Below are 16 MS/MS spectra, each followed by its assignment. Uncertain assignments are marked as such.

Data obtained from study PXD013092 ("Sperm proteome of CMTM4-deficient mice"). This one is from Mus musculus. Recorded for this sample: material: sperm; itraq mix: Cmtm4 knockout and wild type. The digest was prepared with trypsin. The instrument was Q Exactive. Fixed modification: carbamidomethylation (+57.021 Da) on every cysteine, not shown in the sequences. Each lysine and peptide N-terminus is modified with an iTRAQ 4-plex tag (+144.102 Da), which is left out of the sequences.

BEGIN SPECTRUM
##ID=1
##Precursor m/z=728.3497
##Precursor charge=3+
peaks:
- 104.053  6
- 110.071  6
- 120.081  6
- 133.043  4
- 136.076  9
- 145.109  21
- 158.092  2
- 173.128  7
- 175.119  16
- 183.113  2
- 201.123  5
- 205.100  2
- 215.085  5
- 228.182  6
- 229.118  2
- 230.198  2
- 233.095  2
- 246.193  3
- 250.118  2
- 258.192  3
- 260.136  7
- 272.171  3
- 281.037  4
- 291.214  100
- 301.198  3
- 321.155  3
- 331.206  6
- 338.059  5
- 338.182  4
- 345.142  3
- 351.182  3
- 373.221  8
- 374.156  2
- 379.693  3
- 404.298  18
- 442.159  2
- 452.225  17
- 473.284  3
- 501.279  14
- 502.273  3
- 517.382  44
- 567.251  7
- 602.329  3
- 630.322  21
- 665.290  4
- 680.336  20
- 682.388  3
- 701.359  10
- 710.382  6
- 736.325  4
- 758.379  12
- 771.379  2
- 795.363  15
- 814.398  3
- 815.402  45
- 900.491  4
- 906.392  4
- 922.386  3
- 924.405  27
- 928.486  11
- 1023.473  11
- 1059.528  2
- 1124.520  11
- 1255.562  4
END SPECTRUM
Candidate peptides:
#1 DIQEAGGIMTVEDLN[+0.9840]NYR [confident]
Calculated monoisotopic mass: 2182.0334 Da | Mass error: -2.8 ppm | Neutral mass: 2182.027 Da
Peak labels: immonium M at 104.053, immonium Y at 136.076, cleaved tag at 145.109, y1-NH3 at 158.092, int(TV-CO) at 173.128, y1 at 175.119, int(TV-H2O) at 183.113, int(TV) at 201.123, int(MT-CO) at 205.100, int(MT-H2O) at 215.085, int(VE) at 229.118, int(MT) at 233.095, b1 at 260.136, y2-NH3 at 321.155, y2 at 338.182, b2 at 373.221, y3 at 452.225, a3 at 473.284, b3 at 501.279, y4 at 567.251, a4 at 602.329, b4 at 630.322, y5 at 680.336, b5 at 701.359, b6 at 758.379, y6 at 795.363, b7 at 815.402, a8 at 900.491, y7-H2O at 906.392, y7 at 924.405, b8 at 928.486, y8 at 1023.473, b9 at 1059.528, y9 at 1124.520, y10 at 1255.562

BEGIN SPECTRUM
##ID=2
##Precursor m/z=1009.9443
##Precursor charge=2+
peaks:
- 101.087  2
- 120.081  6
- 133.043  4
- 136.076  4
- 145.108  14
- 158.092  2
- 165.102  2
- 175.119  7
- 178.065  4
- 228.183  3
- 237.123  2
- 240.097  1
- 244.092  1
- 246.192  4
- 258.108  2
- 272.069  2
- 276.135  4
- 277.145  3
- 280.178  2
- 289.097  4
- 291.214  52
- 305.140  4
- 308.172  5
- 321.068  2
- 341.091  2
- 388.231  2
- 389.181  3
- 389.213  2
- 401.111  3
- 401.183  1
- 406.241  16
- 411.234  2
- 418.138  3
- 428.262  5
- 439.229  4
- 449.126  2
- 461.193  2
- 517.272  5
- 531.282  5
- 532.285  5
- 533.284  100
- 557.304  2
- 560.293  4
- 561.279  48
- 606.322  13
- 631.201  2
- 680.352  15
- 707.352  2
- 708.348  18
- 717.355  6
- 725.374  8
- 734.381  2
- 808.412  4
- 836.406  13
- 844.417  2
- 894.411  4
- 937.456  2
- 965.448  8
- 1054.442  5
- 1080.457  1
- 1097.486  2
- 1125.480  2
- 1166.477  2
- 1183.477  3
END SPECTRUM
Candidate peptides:
#1 YN[-17.0265]GVFQECCQAEDK [leaning]
Neutral mass: 2017.874 Da
Peak labels: immonium F at 120.081, immonium C(cam) at 133.043, immonium Y at 136.076, cleaved tag at 145.108, int(QE-H2O) at 240.097, int(QE) at 258.108, int(FQ) at 276.135, a1 at 280.178, int(CQ) at 289.097, y1 at 291.214, b1 at 308.172, int(CC) at 321.068, y2-H2O at 388.231, y2-NH3 at 389.213, int(N[-17.0265]GVF) at 401.183, y2 at 406.241, int(QEC) at 418.138, int(CCQ) at 449.126, y3-H2O at 517.272, a4 at 533.284, b4 at 561.279, y4 at 606.322, a5 at 680.352, b5 at 708.348, y5-NH3 at 717.355, y5 at 734.381, a6 at 808.412, b6 at 836.406, y6 at 894.411, a7 at 937.456, b7 at 965.448, y7 at 1054.442, a8 at 1097.486, b8 at 1125.480, y8 at 1183.477

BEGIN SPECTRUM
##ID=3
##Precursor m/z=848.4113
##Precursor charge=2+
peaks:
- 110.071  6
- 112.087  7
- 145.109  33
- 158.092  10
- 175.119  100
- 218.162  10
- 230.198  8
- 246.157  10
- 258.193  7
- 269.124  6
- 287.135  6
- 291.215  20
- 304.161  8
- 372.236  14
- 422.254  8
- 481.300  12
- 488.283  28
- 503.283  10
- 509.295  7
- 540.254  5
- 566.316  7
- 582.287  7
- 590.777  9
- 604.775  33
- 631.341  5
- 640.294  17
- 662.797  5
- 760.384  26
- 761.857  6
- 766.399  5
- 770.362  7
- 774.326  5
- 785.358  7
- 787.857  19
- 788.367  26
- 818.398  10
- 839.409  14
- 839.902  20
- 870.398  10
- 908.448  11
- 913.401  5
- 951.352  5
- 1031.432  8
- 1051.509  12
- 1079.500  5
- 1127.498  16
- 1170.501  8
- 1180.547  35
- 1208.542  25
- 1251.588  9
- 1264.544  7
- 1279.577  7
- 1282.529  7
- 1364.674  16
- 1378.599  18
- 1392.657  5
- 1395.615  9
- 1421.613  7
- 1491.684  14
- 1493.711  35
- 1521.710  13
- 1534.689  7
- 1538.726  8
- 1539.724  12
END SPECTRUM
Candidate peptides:
#1 IGGHGAEYGAEALER with a sodium ion in place of a proton (+21.982 Da); the site is not settled [fairly confident]
Neutral mass: 1694.808 Da
Peak labels: immonium H at 110.071, immonium R-NH3 at 112.087, cleaved tag at 145.109, y1-NH3 at 158.092, y1 at 175.119, a1 at 230.198, b1 at 258.193, y2-NH3 at 287.135, y2 at 304.161, b3 at 372.236, a4 at 481.300, y4 at 488.283, b4 at 509.295, b10++ at 540.254, b5 at 566.316, b11++ at 604.775, b12++ at 640.294, y12++ at 662.797, b7-H2O at 770.362, precursor-H2O++ at 839.409, precursor-NH3++ at 839.902, y8 at 908.448, a10 at 1051.509, b10 at 1079.500, y11-NH3 at 1170.501, a11 at 1180.547, b11 at 1208.542, a12 at 1251.588, b12 at 1279.577, a13 at 1364.674, b13 at 1392.657, y14-NH3 at 1421.613, a14 at 1493.711, b14 at 1521.710

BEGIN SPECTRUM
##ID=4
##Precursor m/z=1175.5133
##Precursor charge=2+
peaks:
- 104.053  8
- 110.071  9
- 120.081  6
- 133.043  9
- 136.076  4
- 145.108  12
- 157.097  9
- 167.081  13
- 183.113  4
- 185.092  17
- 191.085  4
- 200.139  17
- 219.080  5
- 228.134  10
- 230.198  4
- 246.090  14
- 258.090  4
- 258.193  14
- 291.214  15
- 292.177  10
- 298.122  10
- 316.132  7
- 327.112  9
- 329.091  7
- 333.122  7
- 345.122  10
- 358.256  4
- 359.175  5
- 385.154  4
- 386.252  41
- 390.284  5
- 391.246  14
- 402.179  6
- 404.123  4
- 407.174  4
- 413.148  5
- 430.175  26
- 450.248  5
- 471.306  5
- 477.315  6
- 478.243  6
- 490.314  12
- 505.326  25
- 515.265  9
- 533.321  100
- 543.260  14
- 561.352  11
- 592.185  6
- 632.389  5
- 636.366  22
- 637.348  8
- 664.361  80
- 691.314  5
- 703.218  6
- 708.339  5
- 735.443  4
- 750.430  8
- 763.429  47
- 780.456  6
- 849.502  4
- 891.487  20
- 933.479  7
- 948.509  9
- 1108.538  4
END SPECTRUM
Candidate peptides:
#1 LQFMVQGCENMCPSMNLF [confident]
Calculated monoisotopic mass: 2349.0206 Da | Mass error: -3.6 ppm | Neutral mass: 2349.012 Da
Peak labels: immonium M at 104.053, immonium F at 120.081, immonium C(cam) at 133.043, cleaved tag at 145.108, int(PS-CO) at 157.097, int(PS-H2O) at 167.081, int(PS) at 185.092, int(SM-CO) at 191.085, int(VQ-CO) at 200.139, int(SM) at 219.080, int(VQ) at 228.134, a1 at 230.198, int(NM) at 246.090, int(CP) at 258.090, b1 at 258.193, int(PSM-H2O) at 298.122, int(PSM) at 316.132, int(CPS-H2O) at 327.112, int(SMN) at 333.122, int(CPS) at 345.122, a2 at 358.256, int(MVQ) at 359.175, b2 at 386.252, int(CEN) at 404.123, int(QFM) at 407.174, int(PSMN) at 430.175, a3 at 505.326, b3 at 533.321, int(PSMNL) at 543.260, a4 at 636.366, b4 at 664.361, y6-NH3 at 691.314, y6 at 708.339, b5 at 763.429, b6 at 891.487, b7 at 948.509, b8 at 1108.538

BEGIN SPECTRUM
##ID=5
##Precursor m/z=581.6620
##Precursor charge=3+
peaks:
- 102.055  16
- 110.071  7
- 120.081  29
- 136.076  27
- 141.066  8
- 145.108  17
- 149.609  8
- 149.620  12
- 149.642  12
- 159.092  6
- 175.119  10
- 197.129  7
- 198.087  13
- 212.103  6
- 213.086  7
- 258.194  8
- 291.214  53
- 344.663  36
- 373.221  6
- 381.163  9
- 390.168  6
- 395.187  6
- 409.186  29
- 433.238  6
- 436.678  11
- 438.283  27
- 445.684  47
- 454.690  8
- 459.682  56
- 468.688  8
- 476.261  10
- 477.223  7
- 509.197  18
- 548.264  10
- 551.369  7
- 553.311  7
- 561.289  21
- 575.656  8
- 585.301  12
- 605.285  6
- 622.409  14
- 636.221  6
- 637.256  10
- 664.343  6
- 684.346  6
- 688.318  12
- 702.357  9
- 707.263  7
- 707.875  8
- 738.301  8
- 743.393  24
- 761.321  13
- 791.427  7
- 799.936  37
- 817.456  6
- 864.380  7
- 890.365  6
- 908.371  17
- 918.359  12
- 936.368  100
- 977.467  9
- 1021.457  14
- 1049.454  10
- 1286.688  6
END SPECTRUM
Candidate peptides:
#1 LAQTQNALDALFK, carrying a sodium ion in place of a proton (+21.982 Da) at an undetermined site [fairly confident]
Neutral mass: 1741.964 Da
Peak labels: immonium F at 120.081, cleaved tag at 145.108, b1 at 258.194, y1 at 291.214, y2 at 438.283, y3 at 551.369, precursor-H2O+++ at 575.656, y4 at 622.409, y11++ at 707.875, y12++ at 743.393, y10 at 1286.688

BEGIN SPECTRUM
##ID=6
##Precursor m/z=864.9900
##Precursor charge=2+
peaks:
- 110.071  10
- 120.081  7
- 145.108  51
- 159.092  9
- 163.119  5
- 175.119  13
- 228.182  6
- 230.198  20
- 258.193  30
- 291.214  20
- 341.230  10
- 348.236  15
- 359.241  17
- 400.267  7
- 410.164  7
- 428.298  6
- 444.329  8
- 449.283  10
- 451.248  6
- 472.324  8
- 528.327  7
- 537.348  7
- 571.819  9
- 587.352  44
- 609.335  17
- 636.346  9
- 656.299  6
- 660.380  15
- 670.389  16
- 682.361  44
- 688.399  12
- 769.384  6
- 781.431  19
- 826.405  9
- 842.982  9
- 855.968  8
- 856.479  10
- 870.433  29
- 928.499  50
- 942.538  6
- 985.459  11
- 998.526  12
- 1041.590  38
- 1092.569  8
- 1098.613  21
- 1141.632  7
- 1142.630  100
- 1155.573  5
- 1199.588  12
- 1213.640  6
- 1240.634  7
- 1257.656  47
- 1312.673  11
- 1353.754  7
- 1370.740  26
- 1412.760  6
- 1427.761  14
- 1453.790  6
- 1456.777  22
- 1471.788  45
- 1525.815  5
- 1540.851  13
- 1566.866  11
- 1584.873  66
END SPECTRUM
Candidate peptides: not identified
Neutral mass: 1727.965 Da

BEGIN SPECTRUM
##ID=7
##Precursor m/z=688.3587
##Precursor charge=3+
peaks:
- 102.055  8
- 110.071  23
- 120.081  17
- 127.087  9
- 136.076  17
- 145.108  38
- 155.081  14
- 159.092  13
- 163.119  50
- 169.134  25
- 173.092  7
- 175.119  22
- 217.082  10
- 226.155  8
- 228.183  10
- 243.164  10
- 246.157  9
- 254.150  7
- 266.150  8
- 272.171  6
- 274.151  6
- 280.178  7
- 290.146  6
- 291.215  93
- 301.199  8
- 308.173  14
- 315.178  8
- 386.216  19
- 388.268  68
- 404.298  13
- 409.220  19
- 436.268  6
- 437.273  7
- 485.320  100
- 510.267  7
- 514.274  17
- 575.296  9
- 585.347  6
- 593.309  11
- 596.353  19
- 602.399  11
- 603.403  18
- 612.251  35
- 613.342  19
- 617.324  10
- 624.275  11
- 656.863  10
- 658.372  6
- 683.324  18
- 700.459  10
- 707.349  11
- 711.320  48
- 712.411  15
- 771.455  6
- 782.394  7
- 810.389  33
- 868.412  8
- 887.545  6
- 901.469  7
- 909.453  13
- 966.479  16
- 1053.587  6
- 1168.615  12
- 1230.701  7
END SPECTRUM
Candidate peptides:
#1 TS[+79.9663]AQVVVGPVSEAEPPK [confident]
Calculated monoisotopic mass: 2062.0591 Da | Mass error: -2.3 ppm | Neutral mass: 2062.054 Da
Peak labels: immonium E at 102.055, int(GP-CO) at 127.087, cleaved tag at 145.108, int(GP) at 155.081, int(SE) at 217.082, y3++ at 243.164, b1 at 246.157, int(VGP) at 254.150, y1 at 291.215, b2-H3PO4 at 315.178, b3-H3PO4 at 386.216, y2 at 388.268, y3 at 485.320, b4-H3PO4 at 514.274, y4-H2O at 596.353, b4 at 612.251, b5-H3PO4 at 613.342, a5 at 683.324, b5 at 711.320, b6-H3PO4 at 712.411, a6 at 782.394, b6 at 810.389, y7 at 901.469, b7 at 909.453, b8 at 966.479

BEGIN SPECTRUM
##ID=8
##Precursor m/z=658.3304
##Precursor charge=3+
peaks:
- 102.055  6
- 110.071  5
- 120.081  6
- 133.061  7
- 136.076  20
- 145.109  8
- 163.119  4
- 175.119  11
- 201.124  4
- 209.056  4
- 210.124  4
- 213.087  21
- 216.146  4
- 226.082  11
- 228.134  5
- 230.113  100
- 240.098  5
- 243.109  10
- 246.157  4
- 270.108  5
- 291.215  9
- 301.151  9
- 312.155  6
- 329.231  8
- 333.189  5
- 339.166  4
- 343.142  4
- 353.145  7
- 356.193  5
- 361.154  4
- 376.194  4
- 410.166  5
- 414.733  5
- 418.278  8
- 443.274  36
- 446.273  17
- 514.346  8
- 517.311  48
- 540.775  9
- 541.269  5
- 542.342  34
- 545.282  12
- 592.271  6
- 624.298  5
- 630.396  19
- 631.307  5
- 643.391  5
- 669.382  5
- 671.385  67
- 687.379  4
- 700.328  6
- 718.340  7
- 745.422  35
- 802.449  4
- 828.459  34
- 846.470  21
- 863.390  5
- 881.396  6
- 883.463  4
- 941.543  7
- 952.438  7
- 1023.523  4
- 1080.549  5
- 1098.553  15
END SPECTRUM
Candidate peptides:
#1 ALNVEPDGTGLTCSLAPN [confident]
Calculated monoisotopic mass: 1971.9693 Da | Mass error: +0.0 ppm | Neutral mass: 1971.969 Da
Peak labels: immonium E at 102.055, y1 at 133.061, cleaved tag at 145.109, int(SL) at 201.124, y2-NH3 at 213.087, b1 at 216.146, int(LN) at 228.134, y2 at 230.113, int(PDG) at 270.108, y3 at 301.151, b2 at 329.231, int(CSL-H2O) at 343.142, int(CSL) at 361.154, b3 at 443.274, a4 at 514.346, b4 at 542.342, a5 at 643.391, b5 at 671.385, b7 at 883.463, b9-H2O at 1023.523, b10-H2O at 1080.549, b10 at 1098.553

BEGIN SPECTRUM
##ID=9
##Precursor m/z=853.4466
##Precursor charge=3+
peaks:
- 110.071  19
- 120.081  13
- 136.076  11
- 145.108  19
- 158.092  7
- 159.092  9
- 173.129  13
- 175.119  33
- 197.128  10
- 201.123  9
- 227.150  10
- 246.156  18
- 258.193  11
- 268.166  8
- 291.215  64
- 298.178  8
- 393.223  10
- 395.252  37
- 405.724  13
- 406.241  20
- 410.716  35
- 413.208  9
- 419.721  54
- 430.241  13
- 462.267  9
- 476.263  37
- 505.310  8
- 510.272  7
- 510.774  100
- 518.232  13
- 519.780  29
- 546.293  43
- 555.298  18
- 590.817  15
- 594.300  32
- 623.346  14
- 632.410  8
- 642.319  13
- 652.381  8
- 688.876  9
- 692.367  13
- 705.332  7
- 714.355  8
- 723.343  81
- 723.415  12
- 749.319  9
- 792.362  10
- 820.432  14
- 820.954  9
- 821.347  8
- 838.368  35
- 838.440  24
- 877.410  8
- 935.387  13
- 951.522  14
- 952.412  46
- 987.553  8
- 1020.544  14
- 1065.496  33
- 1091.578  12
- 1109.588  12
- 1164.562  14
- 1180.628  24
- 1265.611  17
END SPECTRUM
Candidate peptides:
#1 LHPMSQLSAAITVLNN[+0.9840]ESNFAR [confident]
Calculated monoisotopic mass: 2557.3081 Da | Mass error: +3.9 ppm | Neutral mass: 2557.318 Da
Peak labels: immonium H at 110.071, immonium F at 120.081, cleaved tag at 145.108, y1-NH3 at 158.092, int(LS-CO) at 173.129, y1 at 175.119, int(LS) at 201.123, y2 at 246.156, b1 at 258.193, y3 at 393.223, b2 at 395.252, b6-H2O++ at 410.716, b6++ at 419.721, b7++ at 476.263, b8-H2O++ at 510.774, b8++ at 519.780, b9-H2O++ at 546.293, b9++ at 555.298, b10++ at 590.817, y5 at 594.300, b4 at 623.346, b12-H2O++ at 688.876, b5-H2O at 692.367, y6-H2O at 705.332, y6 at 723.343, b6-H2O at 820.432, y7-NH3 at 821.347, y7 at 838.368, b6 at 838.440, y8-NH3 at 935.387, b7 at 951.522, y8 at 952.412, b8-H2O at 1020.544, y9 at 1065.496, b9-H2O at 1091.578, b9 at 1109.588, y10 at 1164.562, b10 at 1180.628, y11 at 1265.611

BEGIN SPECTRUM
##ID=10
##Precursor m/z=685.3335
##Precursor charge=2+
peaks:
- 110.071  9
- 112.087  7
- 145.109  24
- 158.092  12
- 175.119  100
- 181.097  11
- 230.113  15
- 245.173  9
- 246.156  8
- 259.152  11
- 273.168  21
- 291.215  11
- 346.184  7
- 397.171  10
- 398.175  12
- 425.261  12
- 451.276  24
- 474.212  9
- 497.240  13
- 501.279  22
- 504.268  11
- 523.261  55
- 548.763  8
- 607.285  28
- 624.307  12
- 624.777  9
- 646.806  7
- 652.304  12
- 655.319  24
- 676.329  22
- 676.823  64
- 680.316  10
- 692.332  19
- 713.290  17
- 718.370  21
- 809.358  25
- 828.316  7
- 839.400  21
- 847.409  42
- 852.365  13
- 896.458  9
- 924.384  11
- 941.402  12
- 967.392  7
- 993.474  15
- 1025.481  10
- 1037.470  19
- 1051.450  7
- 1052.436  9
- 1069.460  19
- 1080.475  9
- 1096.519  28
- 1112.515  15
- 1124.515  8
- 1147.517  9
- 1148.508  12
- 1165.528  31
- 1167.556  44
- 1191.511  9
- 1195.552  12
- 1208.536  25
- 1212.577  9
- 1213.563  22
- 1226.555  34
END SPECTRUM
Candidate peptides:
#1 QLDEAVGNMAR plus a sodium ion in place of a proton (+21.982 Da), site not determined [fairly confident]
Neutral mass: 1368.652 Da
Peak labels: immonium R-NH3 at 112.087, cleaved tag at 145.109, y1-NH3 at 158.092, y1 at 175.119, a1 at 245.173, y2 at 246.156, b1 at 273.168, y4-NH3 at 474.212, b3 at 523.261, a4 at 624.307, b4 at 652.304, precursor-H2O++ at 676.329, precursor-NH3++ at 676.823, y7 at 718.370, y8 at 847.409, y9-NH3 at 967.392, b8 at 993.474, y10-NH3 at 1080.475, a9 at 1096.519, b9 at 1124.515, a10 at 1167.556, b10 at 1195.552

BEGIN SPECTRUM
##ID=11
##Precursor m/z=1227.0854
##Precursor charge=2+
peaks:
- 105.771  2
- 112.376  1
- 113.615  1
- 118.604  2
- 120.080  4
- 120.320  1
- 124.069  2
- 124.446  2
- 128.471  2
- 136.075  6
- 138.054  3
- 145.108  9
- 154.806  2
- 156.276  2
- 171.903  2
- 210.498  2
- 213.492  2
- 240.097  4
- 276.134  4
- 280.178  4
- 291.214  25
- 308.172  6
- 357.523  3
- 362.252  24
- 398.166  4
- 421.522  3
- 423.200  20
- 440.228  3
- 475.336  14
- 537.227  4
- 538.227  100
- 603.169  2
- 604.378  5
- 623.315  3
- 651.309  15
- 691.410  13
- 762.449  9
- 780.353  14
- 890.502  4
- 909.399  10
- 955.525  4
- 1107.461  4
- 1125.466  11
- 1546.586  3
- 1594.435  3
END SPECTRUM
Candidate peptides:
#1 YDDIEETN[+0.9840]YFQQASELAK [fairly confident]
Calculated monoisotopic mass: 2452.1526 Da | Mass error: +1.5 ppm | Neutral mass: 2452.156 Da
Peak labels: immonium F at 120.080, immonium Y at 136.075, cleaved tag at 145.108, int(FQ) at 276.134, a1 at 280.178, y1 at 291.214, b1 at 308.172, y2 at 362.252, b2 at 423.200, y3 at 475.336, b3 at 538.227, y4 at 604.378, a4 at 623.315, b4 at 651.309, y5 at 691.410, y6 at 762.449, b5 at 780.353, y7 at 890.502, b6 at 909.399, b8-H2O at 1107.461, b8 at 1125.466

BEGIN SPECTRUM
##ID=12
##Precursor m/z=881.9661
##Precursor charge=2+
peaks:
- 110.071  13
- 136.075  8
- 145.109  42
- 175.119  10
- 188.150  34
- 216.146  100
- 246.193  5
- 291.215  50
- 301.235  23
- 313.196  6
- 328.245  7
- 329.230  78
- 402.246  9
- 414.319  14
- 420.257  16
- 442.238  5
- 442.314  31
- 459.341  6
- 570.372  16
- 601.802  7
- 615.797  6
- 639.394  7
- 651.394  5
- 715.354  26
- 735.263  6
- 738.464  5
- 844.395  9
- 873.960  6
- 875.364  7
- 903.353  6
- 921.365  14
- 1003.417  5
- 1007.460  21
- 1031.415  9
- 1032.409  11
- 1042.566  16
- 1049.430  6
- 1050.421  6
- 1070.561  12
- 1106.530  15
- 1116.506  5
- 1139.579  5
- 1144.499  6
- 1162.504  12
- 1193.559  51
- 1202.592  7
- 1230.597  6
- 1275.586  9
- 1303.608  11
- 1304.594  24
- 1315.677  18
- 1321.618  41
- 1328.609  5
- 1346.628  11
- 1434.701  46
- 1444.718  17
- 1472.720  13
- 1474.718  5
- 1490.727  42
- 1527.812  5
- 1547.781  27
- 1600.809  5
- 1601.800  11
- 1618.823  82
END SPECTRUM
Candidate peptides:
#1 AILQSVYECIEK with a sodium ion in place of a proton (+21.982 Da) (unlocalised) [fairly confident]
Neutral mass: 1761.918 Da
Peak labels: immonium Y at 136.075, cleaved tag at 145.109, a1 at 188.150, b1 at 216.146, y1 at 291.215, a2 at 301.235, b2 at 329.230, y2-H2O at 402.246, a3 at 414.319, y2 at 420.257, b3 at 442.314, b4 at 570.372, b5-H2O at 639.394, b6-H2O at 738.464, y5 at 844.395, y6 at 1007.460, a8 at 1042.566, b8 at 1070.561, y7 at 1106.530, y8 at 1193.559, a9 at 1202.592, b9 at 1230.597, y9-H2O at 1303.608, y9-NH3 at 1304.594, y9 at 1321.618, y10 at 1434.701, a11 at 1444.718, b11 at 1472.720, y11 at 1547.781

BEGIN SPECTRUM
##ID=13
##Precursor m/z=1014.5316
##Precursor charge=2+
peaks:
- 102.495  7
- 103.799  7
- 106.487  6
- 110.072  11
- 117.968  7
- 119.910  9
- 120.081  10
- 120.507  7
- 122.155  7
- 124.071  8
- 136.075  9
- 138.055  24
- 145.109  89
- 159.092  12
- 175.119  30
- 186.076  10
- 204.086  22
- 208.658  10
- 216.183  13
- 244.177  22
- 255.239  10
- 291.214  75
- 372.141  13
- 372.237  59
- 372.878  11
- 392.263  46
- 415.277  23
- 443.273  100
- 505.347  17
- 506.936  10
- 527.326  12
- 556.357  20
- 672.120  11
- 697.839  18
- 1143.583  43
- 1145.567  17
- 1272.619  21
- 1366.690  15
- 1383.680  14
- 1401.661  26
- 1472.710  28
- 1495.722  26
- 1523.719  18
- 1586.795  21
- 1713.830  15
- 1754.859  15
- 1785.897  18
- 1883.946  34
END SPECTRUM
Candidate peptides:
#1 VAGALAEEGMGLEEITK + a sodium ion in place of a proton (+21.982 Da) (site open) [fairly confident]
Neutral mass: 2027.049 Da
Peak labels: cleaved tag at 145.109, a1 at 216.183, b1 at 244.177, y1 at 291.214, b3 at 372.237, y2 at 392.263, a4 at 415.277, b4 at 443.273, y3 at 505.347, b5 at 556.357, y9 at 1143.583, y10 at 1272.619, y11 at 1401.661, y12 at 1472.710, a14 at 1495.722, b14 at 1523.719, y15 at 1713.830

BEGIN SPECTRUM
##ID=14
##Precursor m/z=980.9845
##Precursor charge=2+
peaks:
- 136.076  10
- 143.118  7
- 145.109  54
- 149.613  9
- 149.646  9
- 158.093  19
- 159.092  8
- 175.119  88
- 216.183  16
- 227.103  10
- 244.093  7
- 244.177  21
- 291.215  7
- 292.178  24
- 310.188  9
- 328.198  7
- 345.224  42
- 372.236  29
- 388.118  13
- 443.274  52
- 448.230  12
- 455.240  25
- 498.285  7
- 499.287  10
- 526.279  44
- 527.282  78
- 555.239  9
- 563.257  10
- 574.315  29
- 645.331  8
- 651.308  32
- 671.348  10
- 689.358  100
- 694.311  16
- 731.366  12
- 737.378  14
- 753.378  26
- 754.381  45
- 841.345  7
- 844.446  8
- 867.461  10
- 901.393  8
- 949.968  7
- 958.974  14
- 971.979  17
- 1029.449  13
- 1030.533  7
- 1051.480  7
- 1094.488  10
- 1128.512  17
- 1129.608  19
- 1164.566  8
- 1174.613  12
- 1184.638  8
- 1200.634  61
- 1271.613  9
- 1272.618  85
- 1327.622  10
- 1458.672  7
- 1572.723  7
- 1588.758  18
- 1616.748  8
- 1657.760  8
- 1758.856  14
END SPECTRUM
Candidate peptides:
#1 VQAMYIWVDGTGEGLR with a sodium ion in place of a proton (+21.982 Da) (unlocalised) [fairly confident]
Neutral mass: 1959.954 Da
Peak labels: immonium Y at 136.076, cleaved tag at 145.109, y1-NH3 at 158.093, immonium W at 159.092, y1 at 175.119, a1 at 216.183, int(GEG) at 244.093, b1 at 244.177, y3-NH3 at 328.198, y3 at 345.224, b2 at 372.236, b3 at 443.274, b4 at 574.315, y7-H2O at 671.348, y7 at 689.358, b5 at 737.378, precursor-H2O++ at 971.979, y10-NH3 at 1094.488, b9 at 1272.618, y14-NH3 at 1572.723, a13 at 1588.758, b13 at 1616.748

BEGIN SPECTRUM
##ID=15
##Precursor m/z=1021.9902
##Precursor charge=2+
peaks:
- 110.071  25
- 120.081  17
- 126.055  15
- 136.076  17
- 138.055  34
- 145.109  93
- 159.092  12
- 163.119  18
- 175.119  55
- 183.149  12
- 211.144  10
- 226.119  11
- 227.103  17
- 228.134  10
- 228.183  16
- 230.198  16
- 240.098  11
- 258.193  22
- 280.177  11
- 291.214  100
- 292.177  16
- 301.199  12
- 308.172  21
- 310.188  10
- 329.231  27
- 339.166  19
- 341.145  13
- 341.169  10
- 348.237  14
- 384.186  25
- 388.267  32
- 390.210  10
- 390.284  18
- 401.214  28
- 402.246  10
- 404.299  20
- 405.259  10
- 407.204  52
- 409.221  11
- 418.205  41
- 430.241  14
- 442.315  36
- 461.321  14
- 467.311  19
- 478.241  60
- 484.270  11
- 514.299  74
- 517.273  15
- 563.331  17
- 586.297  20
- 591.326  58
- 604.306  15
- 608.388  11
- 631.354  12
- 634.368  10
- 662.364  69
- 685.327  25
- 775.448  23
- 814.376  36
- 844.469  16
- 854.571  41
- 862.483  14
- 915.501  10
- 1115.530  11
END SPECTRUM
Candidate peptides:
#1 YTFEEIQQETDIPER isolated at M+1 [fairly confident]
Calculated monoisotopic mass: 2040.9762 Da | Neutral mass: 2041.966 Da (M+1 peak)
Peak labels: immonium F at 120.081, immonium Y at 136.076, cleaved tag at 145.109, y1 at 175.119, a1 at 280.177, b1 at 308.172, y3-NH3 at 384.186, y3 at 401.214, b2 at 409.221, y4 at 514.299, b4 at 685.327, b5 at 814.376, y9 at 1115.530

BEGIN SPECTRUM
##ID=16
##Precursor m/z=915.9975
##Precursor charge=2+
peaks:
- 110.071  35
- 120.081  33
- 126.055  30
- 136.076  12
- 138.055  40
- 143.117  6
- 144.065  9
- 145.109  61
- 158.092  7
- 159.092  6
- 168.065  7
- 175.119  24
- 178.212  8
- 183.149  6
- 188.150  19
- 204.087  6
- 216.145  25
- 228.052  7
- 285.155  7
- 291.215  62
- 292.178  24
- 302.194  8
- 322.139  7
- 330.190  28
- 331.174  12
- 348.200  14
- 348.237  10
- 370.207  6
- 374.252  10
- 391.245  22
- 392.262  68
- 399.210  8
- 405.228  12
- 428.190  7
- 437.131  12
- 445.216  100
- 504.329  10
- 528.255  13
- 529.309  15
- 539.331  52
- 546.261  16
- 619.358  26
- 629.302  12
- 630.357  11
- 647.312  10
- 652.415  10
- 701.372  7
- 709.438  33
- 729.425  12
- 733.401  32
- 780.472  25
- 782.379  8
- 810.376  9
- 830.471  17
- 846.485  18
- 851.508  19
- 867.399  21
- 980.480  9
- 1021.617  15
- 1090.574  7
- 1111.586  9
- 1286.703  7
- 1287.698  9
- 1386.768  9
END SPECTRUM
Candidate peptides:
#1 ANN[+0.9840]TTYGLAAGLFTK [leaning]
#2 AN[+0.9840]NTTYGLAAGLFTK [doubtful]
These differ only in where the modification sits.
Neutral mass: 1829.980 Da
Peak labels (top candidate): immonium F at 120.081, immonium Y at 136.076, cleaved tag at 145.109, a1 at 188.150, b1 at 216.145, y1 at 291.215, a2 at 302.194, int(TYG) at 322.139, b2 at 330.190, y2-H2O at 374.252, y2 at 392.262, b3-NH3 at 428.190, b3 at 445.216, b4-H2O at 528.255, y3 at 539.331, b4 at 546.261, b5-H2O at 629.302, b5 at 647.312, y4 at 652.415, y5 at 709.438, y6 at 780.472, a6 at 782.379, b6 at 810.376, y7 at 851.508, b7 at 867.399, b8 at 980.480, y9 at 1021.617, y12 at 1386.768